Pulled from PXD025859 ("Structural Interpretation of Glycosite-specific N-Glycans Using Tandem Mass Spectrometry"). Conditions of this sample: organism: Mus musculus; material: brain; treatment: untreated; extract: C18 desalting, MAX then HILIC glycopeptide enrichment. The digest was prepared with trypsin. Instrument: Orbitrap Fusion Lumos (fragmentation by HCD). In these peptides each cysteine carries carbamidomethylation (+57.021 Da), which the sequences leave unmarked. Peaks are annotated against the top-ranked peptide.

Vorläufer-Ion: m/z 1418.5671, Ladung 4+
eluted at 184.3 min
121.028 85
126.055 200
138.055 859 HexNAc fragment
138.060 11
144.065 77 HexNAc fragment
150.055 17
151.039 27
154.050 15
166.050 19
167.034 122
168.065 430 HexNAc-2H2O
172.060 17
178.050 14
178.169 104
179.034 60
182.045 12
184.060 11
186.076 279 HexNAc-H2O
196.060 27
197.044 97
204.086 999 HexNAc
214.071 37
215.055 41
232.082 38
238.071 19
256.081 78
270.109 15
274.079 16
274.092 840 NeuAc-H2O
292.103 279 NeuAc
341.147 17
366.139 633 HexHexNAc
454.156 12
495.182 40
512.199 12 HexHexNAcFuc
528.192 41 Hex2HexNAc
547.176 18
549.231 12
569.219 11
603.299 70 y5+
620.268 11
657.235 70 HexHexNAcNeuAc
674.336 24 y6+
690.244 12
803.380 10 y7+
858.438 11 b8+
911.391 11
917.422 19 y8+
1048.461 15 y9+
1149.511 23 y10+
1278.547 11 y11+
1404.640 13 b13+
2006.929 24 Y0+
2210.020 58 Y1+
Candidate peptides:
1) AVISMLN(+3663.29)ETMNEAPEETK isolated at M+1 (0.90)
Formula: C223H365N31O133S2
Calculated monoisotopic mass: 5669.2192 Da
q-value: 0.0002
Residues whose order the peaks leave open: A1-N7, P14-K18